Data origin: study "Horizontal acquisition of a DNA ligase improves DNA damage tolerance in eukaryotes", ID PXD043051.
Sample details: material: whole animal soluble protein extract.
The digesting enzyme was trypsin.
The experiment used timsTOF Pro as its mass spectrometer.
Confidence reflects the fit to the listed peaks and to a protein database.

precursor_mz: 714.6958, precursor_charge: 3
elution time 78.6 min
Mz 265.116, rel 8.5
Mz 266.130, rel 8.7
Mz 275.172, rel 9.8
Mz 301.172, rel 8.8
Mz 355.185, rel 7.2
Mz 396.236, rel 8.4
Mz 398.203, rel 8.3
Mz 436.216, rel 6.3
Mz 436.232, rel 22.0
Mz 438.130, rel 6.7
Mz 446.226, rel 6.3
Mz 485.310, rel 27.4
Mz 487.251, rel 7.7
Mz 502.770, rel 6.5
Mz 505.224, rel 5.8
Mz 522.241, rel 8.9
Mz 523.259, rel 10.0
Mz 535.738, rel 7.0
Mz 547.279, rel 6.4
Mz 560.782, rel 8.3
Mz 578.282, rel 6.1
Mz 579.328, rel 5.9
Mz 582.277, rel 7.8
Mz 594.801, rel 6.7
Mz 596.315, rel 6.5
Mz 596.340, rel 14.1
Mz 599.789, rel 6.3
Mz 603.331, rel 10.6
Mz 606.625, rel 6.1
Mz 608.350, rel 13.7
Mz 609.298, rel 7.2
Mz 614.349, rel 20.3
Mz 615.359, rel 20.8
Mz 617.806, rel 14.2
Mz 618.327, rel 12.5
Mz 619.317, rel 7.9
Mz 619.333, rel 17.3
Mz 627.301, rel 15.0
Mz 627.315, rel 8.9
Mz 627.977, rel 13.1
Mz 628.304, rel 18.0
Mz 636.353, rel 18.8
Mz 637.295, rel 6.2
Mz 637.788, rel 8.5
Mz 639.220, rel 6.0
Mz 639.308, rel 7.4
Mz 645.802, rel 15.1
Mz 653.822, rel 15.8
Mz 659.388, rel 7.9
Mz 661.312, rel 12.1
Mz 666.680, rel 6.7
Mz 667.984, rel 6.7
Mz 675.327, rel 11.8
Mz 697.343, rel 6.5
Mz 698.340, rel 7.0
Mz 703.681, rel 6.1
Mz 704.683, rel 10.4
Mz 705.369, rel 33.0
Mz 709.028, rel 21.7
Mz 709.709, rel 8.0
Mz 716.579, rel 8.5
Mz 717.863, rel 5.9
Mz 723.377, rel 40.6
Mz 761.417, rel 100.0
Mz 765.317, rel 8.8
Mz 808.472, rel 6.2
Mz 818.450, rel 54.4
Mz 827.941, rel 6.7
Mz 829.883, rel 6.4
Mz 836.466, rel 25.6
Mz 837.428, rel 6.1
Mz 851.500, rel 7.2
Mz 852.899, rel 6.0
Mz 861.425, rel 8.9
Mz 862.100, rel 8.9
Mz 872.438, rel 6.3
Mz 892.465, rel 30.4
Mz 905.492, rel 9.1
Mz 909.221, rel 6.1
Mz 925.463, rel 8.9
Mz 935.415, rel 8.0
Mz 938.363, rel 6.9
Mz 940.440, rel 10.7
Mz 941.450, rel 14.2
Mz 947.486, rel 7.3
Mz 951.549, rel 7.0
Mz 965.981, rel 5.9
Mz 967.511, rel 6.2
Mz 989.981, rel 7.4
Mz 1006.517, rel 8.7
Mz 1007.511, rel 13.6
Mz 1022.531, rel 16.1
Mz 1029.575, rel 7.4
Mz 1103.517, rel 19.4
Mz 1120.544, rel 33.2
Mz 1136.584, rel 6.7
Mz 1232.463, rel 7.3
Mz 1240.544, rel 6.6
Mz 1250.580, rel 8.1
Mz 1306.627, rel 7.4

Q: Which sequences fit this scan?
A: GHSVAALSLWNNMFEPIGAK
Probability correct: 0.99

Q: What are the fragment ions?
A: y3 at 275.172, y5 at 485.310, b10-H2O(2+) at 502.770, b6 at 523.259, y10(2+) at 560.782, y6-H2O at 596.340, a7 at 608.350, y6 at 614.349, b7-H2O at 618.327, b7 at 636.353, y11(2+) at 653.822, b8-H2O at 705.369, precursor-NH3(3+) at 709.028, b8 at 723.377, y7 at 761.417, a9 at 808.472, b9-H2O at 818.450, b9 at 836.466, y15-NH3(2+) at 837.428, y16-H2O(2+) at 872.438, y8 at 892.465, b17-H2O(2+) at 925.463, y18-NH3(2+) at 965.981, b19-NH3(2+) at 989.981, y9 at 1006.517, b10 at 1022.531, y10-NH3 at 1103.517, y10 at 1120.544, b11 at 1136.584, y11 at 1306.627

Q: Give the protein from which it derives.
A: Phospholipase B1, membrane-associated (EDS130_LOCUS30693, A0A814SE96, Adineta ricciae), residues 358 to 377; it is shared, with other genes numbering 1.

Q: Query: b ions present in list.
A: b6, b7, b8, b9, b10 and b11.

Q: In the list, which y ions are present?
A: y3, y5, y6, y7, y8, y9, y10 and y11.